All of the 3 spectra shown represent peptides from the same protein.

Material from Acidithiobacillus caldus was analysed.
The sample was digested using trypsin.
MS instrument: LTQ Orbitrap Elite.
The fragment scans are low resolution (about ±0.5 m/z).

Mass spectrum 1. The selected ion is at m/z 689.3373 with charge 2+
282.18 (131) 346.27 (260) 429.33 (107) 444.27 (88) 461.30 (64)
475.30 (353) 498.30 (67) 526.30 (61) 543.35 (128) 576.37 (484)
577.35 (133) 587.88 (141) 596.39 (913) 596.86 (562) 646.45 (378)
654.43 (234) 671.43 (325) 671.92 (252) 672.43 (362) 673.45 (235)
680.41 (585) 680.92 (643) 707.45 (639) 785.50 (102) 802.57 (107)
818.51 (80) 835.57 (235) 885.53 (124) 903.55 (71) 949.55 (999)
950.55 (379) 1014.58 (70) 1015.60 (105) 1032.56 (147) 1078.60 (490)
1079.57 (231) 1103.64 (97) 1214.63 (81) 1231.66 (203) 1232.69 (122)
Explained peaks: 346.27 y3 +AQK, 475.30 y4 +E, 576.37 y5 +T, 707.45 y6 +M, 835.57 y7 +Q, 949.55 y8 +N, 1078.60 y9 +E, 596.39 y10++ +L, 429.33 b4, 543.35 b5 +N, 671.43 b6 +Q, 802.57 b7 +M, 903.55 b8 +T, 1032.56 b9 +E, 1103.64 b10 +A, 1231.66 b11 +Q, 818.51 y7-NH3, 282.18 b3-H2O, 526.30 b5-NH3, 654.43 b6-NH3, 785.50 b7-NH3, 885.53 b8-H2O, 1014.58 b9-H2O, 1015.60 b9-NH3, 1214.63 b11-NH3, 680.41 parent-H2O++, 577.35 y5 M+1, 950.55 y8 M+1, 1079.57 y9 M+1, 1232.69 b11 M+1
Likeliest peptide: VSLENQMTEAQK, 99%

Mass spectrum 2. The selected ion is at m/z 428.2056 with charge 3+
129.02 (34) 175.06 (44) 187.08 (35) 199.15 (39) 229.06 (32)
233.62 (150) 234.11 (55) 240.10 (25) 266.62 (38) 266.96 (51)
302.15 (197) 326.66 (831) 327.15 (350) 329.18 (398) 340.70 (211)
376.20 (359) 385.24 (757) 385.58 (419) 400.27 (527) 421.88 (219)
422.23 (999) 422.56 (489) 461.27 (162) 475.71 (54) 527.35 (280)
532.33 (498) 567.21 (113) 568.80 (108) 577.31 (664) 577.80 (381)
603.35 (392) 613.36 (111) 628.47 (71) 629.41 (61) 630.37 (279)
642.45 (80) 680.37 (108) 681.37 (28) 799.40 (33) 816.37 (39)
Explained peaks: 461.27 y4, 532.33 y5 +A, 266.62 y5++, 603.35 y6 +A, 302.15 y6++, 187.08 b2 +DA, 567.21 b5 +HDQ, 680.37 b6 +I, 340.70 b6++, 376.20 b7++ +A, 475.71 b9++ +AQ, 568.80 b11++ +AD, 422.23 parent-H2O+++, 681.37 b6 M+1
Likeliest peptide: DAHDQIAAQADK, 99%

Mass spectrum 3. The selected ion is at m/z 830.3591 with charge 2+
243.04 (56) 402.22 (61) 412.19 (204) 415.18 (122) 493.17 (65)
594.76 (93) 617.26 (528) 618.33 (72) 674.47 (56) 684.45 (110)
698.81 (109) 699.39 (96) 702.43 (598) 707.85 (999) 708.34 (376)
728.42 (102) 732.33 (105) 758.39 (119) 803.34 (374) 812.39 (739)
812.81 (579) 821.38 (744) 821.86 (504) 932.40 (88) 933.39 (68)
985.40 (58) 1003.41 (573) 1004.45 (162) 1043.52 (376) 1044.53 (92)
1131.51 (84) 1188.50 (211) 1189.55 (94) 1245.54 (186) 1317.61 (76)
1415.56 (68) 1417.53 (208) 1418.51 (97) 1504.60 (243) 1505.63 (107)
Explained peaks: 243.04 y2 +SH, 415.18 y4 +TA, 617.26 y6 +SD, 732.33 y7 +D, 803.34 y8 +A, 402.22 y8++, 932.40 y9 +E, 1003.41 y10 +A, 1131.51 y11 +K, 1188.50 y12 +G, 594.76 y12++, 1317.61 y13 +E, 707.85 y14++ +P, 758.39 y15++ +T, 728.42 b8, 1043.52 b11 +EAD, 1245.54 b13 +SD, 1417.53 b15 +TA, 1504.60 b16 +S, 985.40 y10-H2O, 493.17 y10-H2O++, 698.81 y14-H2O++, 821.38 parent-H2O++, 618.33 y6 M+1, 1004.45 y10 M+1, 1044.53 b11 M+1, 1189.55 y12 M+1, 1418.51 b15 M+1, 1505.63 b16 M+1
Likeliest peptide: GSTPEGKAEADSDTASH, 99%

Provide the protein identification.
Phage shock protein A (BAE27_15625, A0A1E7YIJ3).

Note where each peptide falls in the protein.
VSLENQMTEAQK (55-66), DAHDQIAAQADK (106-117), GSTPEGKAEADSDTASH (233-249).

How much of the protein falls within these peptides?
Sequence coverage: 41/249 residues, 16%.